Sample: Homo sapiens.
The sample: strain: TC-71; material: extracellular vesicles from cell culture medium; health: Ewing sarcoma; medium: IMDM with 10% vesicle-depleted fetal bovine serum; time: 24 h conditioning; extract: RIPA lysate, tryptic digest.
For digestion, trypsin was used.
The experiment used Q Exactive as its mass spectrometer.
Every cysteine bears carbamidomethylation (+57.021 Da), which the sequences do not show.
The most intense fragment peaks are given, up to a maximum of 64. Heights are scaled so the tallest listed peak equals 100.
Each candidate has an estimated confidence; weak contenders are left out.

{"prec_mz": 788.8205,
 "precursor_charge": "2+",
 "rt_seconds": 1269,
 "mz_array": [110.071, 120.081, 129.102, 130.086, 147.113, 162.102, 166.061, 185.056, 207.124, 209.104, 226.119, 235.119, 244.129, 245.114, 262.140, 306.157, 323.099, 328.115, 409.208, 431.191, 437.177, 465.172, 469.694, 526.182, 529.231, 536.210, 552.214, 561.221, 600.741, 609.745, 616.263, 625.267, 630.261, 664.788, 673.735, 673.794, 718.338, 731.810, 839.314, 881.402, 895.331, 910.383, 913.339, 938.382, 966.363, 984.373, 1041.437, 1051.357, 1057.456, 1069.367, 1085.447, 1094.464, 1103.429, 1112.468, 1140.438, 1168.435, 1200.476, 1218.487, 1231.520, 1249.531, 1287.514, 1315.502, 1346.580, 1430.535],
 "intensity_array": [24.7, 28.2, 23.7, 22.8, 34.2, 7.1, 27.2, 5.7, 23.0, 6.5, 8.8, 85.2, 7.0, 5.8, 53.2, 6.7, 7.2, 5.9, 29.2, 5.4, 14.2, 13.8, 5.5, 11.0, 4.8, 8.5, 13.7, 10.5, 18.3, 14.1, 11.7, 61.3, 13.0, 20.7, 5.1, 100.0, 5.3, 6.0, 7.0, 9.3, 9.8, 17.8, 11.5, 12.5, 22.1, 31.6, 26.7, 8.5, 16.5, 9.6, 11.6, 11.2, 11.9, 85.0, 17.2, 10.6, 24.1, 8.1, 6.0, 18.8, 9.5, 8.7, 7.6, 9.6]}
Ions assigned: no assignments
Call: no peptide assigned
Measured neutral mass: 1575.626 Da